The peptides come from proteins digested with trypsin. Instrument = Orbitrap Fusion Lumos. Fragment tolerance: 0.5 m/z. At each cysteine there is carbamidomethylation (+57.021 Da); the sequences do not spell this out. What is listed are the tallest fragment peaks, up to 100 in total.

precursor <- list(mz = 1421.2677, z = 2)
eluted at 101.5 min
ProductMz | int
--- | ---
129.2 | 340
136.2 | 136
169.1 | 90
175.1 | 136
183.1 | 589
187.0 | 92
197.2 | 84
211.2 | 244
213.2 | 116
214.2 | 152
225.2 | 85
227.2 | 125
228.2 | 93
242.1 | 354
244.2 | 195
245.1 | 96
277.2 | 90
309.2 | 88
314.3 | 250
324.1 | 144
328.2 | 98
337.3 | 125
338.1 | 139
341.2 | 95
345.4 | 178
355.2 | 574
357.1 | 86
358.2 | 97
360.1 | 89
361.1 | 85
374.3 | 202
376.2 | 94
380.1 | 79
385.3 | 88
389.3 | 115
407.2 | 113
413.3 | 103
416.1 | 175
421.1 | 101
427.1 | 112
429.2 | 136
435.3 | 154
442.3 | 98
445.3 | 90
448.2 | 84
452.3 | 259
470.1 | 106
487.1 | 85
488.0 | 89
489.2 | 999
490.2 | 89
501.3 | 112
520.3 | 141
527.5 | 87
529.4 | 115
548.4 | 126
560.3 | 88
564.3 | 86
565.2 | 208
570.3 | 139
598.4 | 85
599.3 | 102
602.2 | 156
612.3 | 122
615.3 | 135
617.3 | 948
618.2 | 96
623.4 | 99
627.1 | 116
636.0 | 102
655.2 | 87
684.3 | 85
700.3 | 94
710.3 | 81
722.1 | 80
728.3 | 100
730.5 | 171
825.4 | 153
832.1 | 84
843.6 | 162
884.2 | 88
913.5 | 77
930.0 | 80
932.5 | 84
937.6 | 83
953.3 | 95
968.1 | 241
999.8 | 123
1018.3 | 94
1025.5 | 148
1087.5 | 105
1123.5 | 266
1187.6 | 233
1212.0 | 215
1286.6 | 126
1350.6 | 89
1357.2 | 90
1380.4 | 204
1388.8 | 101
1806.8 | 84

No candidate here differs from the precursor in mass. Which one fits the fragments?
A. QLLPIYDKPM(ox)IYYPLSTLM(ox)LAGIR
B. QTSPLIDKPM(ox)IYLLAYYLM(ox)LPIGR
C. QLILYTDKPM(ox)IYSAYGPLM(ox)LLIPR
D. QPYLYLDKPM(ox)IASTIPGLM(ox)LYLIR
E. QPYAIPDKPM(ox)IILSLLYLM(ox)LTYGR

A (QLLPIYDKPM(ox)IYYPLSTLM(ox)LAGIR).

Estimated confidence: 99%
Peak assignments: 136.2 imm Y | 175.1 y_1 | 214.2 a_2 | 225.2 b_2-17 | 242.1 b_2 | 328.2 y_3-17 | 337.3 b_3-18 | 338.1 b_3-17 | 345.4 y_3 | 355.2 b_3 | 416.1 y_4 | 435.3 b_4-17 | 452.3 b_4 | 529.4 y_5 | 548.4 b_5-17 | 565.2 b_5 | 700.3 a_6 | 710.3 b_6-18 | 728.3 b_6 | 825.4 b_7-18 | 843.6 b_7 | 1187.6 y_11 | 1350.6 y_12 | 1357.2 y_23^2